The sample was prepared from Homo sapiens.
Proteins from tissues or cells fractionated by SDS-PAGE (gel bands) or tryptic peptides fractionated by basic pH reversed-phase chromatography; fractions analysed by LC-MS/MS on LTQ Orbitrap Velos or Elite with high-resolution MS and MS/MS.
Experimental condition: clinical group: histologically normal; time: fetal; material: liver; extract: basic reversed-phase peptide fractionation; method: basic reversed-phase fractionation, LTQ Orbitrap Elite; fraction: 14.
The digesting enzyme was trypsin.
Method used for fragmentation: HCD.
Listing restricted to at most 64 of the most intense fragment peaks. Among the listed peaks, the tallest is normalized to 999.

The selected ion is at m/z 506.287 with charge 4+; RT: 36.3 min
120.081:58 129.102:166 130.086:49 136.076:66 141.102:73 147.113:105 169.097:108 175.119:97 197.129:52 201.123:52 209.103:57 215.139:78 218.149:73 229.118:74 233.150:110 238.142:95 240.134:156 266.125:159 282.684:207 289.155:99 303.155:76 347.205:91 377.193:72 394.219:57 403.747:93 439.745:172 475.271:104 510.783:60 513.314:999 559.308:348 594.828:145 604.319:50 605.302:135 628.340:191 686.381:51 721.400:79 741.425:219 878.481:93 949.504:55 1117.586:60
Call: HQKVVEIAPAAHLDPQLR
Match probability: 99%
Mods: none
Elemental formula: C90H148N28O25
Monoisotopic mass: 2021.1170 Da
Bond coverage: 11 of 17
From protein: Pyruvate carboxylase, mitochondrial (PC, P11498)
Location: 271-288
Taxon: Homo sapiens
Neutral mass: 2021.119 Da
Interpreted peaks: 141.10: internal AP-CO, 169.10: internal AP, 175.12: y1, 201.12: internal VE-CO, 209.10: internal AH, 229.12: internal VE, 238.14: b4-H2O++, 240.13: internal APA, 266.13: b2, 377.19: b3-NH3, 394.22: b3, 439.75: y7++, 510.78: y9++, 513.31: y4, 559.31: y10++, 594.83: y11++, 605.30: internal PAAHLD, 628.34: y5, 721.40: b6, 741.43: y6, 878.48: y7